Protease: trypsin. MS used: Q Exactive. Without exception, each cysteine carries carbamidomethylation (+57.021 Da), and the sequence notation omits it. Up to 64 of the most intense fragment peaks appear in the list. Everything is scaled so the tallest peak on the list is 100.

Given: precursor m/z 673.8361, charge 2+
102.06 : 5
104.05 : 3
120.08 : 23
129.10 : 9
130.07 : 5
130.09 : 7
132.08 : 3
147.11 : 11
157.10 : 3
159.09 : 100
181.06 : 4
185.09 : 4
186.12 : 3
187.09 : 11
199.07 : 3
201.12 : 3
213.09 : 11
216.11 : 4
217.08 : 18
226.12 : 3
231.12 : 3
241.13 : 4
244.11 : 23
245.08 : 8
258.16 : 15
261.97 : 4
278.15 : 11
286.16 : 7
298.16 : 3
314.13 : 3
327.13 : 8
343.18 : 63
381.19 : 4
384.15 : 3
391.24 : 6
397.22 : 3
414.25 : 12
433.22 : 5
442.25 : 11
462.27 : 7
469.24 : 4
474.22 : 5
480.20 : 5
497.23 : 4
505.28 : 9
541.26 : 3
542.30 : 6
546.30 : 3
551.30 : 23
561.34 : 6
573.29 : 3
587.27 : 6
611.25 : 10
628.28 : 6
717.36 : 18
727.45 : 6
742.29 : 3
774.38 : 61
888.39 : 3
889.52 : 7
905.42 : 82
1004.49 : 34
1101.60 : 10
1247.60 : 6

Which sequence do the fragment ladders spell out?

Precursor m/z 673.8361 at 2+ works out to 1345.658 Da neutral mass.

The y series goes from the C-terminus, and its starting value is water plus a proton (19.018):
y1 147.11: +128.09 = K
y2 278.15: +131.04 = M
y3 391.24: +113.09 = L/I
y4 505.28: +114.04 = N
y6 717.36: +212.08 = a gap that could be D + P
y7 774.38: +57.02 = G
y8 905.42: +131.04 = M
y9 1004.49: +99.07 = V
y11 1247.60: +243.11 = a gap that could be D + K, or G + W
Mass difference, last y ion to MH+: 99.06 = V

Start at 1.007 (a proton) and follow the b series from the N-terminus:
b ion 157.10: +156.09 = a gap that could be R, or G + V
b ion 343.18: +186.08 = W
b ion 442.25: +99.07 = V
b ion 573.29: +131.04 = M

Given the precursor mass, the b ion at 157.10 and the y ion at 1247.60 break bonds that are 57.03 apart: G

Combined: VGWVMG{212.08}NLMK. These steps give only the mass of each gap. I and L are not distinguished.

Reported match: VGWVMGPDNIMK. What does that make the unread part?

The gap of 212.08 is PD, calculated 212.080.
Its calculated mass is 1345.652 Da, and the precursor gives 1345.658.

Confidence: 99%
Ions assigned:
104.05 → imm M
129.10 → a_2
130.09 → y_1-NH3
147.11 → y_1
157.10 → b_2
159.09 → imm W
185.09 → int(PD-CO)
213.09 → int(PD)
216.11 → int(GW-CO)
231.12 → int(VM)
244.11 → int(GW)
258.16 → int(WV-CO)
278.15 → y_2
286.16 → int(WV)
327.13 → int(PDN)
343.18 → b_3
384.15 → int(GPDN)
391.24 → y_3
414.25 → a_4
442.25 → b_4
474.22 → int(GWVM)
505.28 → y_4
573.29 → b_5
587.27 → y_10-NH3 2+
717.36 → y_6
774.38 → y_7
888.39 → y_8-NH3
905.42 → y_8
1004.49 → y_9
1247.60 → y_11